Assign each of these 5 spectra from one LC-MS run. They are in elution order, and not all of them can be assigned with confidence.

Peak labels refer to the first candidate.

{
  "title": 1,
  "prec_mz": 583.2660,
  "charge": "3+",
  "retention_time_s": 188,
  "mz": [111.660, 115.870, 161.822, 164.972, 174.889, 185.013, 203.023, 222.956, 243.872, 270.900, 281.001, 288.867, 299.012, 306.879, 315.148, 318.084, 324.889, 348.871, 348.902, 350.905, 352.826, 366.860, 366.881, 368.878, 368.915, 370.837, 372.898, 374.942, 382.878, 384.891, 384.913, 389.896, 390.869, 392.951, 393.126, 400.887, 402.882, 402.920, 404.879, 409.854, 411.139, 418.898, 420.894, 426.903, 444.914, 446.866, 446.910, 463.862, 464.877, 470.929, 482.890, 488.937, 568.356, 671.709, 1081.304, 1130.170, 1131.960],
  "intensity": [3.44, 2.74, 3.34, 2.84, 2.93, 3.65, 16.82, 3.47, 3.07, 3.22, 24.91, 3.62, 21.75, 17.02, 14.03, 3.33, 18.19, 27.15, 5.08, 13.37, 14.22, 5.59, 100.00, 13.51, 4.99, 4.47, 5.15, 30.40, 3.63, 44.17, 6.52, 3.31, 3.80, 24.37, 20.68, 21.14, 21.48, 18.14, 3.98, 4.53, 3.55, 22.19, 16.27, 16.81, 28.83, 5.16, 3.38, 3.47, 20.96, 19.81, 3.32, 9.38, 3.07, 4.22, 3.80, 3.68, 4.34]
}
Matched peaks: nothing assigned
Top hit: no peptide assigned

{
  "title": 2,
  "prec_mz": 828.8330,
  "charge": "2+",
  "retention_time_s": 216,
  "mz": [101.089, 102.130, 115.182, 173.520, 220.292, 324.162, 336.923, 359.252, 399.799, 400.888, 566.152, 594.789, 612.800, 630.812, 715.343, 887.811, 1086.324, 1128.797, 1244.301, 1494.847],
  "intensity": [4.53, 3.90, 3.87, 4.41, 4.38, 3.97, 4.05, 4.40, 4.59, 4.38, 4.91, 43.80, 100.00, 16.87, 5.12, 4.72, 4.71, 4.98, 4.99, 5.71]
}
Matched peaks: nothing assigned
Top hit: unassigned

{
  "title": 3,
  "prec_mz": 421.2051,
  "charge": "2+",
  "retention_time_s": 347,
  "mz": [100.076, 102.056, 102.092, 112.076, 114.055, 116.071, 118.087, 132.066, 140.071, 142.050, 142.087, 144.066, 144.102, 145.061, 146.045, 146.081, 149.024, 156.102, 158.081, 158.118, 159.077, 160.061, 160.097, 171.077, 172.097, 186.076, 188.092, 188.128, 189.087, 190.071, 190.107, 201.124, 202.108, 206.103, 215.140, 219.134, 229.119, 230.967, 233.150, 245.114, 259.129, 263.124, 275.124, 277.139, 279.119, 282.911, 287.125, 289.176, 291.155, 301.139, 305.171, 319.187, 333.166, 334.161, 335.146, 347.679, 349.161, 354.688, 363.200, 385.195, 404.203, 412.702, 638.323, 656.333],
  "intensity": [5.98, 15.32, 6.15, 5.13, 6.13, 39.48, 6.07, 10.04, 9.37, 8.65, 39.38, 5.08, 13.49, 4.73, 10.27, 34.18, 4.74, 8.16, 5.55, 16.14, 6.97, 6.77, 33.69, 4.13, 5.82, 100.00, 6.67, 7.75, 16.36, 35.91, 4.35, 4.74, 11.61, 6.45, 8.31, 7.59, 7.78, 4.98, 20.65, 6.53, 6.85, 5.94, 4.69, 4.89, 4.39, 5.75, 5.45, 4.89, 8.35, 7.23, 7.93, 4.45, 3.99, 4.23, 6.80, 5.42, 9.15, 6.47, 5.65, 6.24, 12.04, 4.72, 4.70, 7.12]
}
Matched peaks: nothing assigned
Top hit: unknown

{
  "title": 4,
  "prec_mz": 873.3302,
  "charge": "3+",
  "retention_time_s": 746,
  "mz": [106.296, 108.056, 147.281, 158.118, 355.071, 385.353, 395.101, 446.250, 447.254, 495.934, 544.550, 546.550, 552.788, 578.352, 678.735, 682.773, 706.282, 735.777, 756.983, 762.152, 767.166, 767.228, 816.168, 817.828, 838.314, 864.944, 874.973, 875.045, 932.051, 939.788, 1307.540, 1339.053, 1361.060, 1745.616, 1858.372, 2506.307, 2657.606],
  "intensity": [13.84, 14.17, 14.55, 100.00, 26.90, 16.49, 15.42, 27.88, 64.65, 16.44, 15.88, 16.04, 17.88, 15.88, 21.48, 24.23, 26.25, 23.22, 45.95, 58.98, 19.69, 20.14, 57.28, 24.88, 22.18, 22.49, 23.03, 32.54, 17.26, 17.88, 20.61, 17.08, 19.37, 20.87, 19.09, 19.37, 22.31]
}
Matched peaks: nothing assigned
Top hit: unassigned

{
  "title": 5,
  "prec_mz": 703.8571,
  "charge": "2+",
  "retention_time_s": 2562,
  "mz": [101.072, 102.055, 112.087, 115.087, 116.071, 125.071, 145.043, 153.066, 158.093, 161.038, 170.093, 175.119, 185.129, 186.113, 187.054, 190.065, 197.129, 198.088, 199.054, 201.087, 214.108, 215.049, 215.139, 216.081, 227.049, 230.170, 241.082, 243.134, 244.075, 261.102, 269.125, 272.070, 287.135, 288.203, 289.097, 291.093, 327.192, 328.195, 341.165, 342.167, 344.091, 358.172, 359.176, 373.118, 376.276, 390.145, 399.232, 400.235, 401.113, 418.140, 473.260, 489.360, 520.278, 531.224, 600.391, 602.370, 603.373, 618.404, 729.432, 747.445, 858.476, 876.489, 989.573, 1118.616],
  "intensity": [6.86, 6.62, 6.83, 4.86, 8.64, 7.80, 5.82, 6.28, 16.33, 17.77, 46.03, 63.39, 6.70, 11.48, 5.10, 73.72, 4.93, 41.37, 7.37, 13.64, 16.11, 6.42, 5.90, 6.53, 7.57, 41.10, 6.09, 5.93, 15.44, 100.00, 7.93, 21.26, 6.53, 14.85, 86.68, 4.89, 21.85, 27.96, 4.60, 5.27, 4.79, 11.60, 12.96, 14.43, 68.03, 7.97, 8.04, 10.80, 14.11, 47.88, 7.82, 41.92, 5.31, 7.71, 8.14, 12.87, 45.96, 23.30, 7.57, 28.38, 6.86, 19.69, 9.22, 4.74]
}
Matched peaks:
  376.276 y1 +K[TMT6plex]
  618.404 y3 +LE
  747.445 y4 +E
  600.391 y3-H2O
  729.432 y4-H2O
  101.072 Q immonium
  102.055 E immonium
  230.170 intact tag
Top hit: [Acetyl]-M[Oxidation]AQDGVELEK[TMT6plex], long shot / [Acetyl]-M[Oxidation]AQDGVEELK[TMT6plex], long shot

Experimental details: Sample source (organism): Mus musculus. Conditions of this sample: strain: C57BL/6 background; material: tibialis anterior muscle; health: mixed: healthy and Duchenne muscular dystrophy models; time: 80 weeks of age; multiplexed genotypes: wild type, mdx, mdx52 (3 mice each); fraction: IEF fraction 02. Enzymatic digestion was performed using trypsin. Instrument = Q Exactive; fragmentation = HCD.